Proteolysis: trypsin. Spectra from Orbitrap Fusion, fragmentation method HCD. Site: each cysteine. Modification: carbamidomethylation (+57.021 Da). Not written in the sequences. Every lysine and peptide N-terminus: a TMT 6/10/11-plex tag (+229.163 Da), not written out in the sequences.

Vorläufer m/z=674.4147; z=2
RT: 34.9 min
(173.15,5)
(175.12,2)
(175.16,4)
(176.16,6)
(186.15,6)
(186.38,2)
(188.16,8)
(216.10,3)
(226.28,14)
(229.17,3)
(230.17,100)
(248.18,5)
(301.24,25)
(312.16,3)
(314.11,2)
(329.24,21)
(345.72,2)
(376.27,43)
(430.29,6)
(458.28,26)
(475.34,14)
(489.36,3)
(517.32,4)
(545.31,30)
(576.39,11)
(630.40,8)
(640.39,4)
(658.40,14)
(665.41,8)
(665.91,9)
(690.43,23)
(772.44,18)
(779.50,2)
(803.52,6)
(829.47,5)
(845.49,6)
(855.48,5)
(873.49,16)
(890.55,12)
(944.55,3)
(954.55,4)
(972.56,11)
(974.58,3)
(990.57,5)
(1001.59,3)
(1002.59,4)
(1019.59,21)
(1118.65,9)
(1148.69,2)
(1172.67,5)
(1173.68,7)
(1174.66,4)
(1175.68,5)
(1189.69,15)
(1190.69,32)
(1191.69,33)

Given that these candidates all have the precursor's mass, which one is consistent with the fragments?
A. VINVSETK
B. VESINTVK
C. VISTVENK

B
The number of matched b and y ions is 4 for A, 15 for B and 5 for C.

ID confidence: high, 99%
Fragment ions: 230.17 tag ion, 376.27 y1, 545.31 b3, 458.28 b2, 301.24 a1, 690.43 y4, 329.24 b1, 1019.59 y7, 772.44 b5, 873.49 b6, 475.34 y2, 658.40 b4, 890.55 y6, 576.39 y3, 972.56 b7, 665.91 p-NH3^2, 665.41 p-H2O^2, 630.40 a4, 803.52 y5, 430.29 a2, 845.49 a6, 855.48 b6-H2O, 517.32 a3, 954.55 b7-H2O, 640.39 b4-H2O, 1002.59 y7-H2O 13C, 1001.59 y7-H2O, 216.10 int(NT), 345.72 y4^2